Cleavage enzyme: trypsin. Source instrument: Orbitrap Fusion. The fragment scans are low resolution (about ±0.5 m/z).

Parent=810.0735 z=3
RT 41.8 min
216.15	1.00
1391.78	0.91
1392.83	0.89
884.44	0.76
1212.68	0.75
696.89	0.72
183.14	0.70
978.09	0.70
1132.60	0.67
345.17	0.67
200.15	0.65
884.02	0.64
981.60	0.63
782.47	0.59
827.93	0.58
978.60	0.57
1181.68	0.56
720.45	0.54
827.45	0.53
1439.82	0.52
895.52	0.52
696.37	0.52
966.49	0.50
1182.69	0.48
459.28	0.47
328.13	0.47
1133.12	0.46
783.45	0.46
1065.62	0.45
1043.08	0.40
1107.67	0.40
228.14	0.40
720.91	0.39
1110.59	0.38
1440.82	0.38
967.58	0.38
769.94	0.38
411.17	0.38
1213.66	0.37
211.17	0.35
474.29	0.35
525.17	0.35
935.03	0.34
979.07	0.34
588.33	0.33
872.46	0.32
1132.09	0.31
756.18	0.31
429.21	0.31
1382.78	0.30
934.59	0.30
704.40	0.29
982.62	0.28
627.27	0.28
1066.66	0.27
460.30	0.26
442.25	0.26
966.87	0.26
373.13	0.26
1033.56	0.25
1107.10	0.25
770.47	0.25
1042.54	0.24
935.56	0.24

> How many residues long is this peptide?
It has 23 residues.

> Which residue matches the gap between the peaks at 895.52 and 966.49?
A gap of 70.97 fits alanine (A), residue mass 71.04.

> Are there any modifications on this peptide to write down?
None to report.

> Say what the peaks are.
216.15  b2
345.17  b3
442.25  y4-NH3
459.28  y4
474.29  b4
588.33  y5
720.45  y14²⁺
769.94  y15²⁺
782.47  y7
827.45  y16²⁺
884.44  y17²⁺
895.52  y8
934.59  y18²⁺
966.49  y9
978.09  y19²⁺
1033.56  y20-H2O²⁺
1042.54  y20²⁺
1065.62  y10
1066.66  y10 13C
1107.10  y21²⁺
1212.68  y11
1213.66  y11 13C
1382.78  y13
1439.82  y14
1440.82  y14 13C

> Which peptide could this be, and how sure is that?
  TNEESTLDVGGLFVAIGHEPNTK (99%)